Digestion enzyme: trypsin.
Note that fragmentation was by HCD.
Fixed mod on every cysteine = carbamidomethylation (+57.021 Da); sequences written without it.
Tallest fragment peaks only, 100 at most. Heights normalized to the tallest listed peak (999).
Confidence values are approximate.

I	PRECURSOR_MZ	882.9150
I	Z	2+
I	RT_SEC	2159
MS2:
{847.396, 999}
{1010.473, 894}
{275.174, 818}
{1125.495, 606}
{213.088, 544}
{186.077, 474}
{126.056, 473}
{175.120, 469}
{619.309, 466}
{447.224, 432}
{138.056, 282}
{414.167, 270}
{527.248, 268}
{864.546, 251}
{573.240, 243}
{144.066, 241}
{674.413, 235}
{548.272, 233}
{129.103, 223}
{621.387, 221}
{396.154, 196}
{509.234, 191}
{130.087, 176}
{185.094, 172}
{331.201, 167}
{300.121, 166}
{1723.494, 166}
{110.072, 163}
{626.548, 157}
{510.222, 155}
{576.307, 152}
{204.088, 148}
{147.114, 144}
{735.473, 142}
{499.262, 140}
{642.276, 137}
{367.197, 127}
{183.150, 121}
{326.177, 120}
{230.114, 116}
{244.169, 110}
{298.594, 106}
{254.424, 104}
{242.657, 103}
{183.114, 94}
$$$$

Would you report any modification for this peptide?
No modifications to list.

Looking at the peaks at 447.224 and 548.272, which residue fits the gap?
Subtraction gives 101.048, which matches the residue mass of threonine (T) (101.048).

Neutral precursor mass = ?
A neutral mass of 1763.815 Da follows from (m/z − 1.00728) × 2.

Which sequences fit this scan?
LPDSNIDYPMATGDGAK (very strong, 99%)

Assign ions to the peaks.
m/z 847.396: y9+
m/z 1010.473: y10+
m/z 275.174: y3+
m/z 1125.495: y11+
m/z 213.088: int(PD)
m/z 619.309: y7+
m/z 447.224: y5+
m/z 414.167: int(PDSN)
m/z 527.248: b5+
m/z 573.240: int(PMATGD)
m/z 548.272: y6+
m/z 129.103: y1-H2O+
m/z 509.234: b5-H2O+
m/z 130.087: y1-NH3+
m/z 185.094: int(PD-CO)
m/z 300.121: int(PDS)
m/z 510.222: b5-NH3+
m/z 147.114: y1+
m/z 642.276: int(PDSNID)
m/z 183.150: a2+
m/z 326.177: b3+
m/z 230.114: int(ATG)

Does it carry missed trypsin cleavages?
No missed sites.

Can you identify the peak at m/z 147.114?
m/z 147.114 is y1+: the last residue (K), charge 1+.

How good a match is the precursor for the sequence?
Compared with the calculated m/z (882.9091), the error amounts to +6.7 ppm.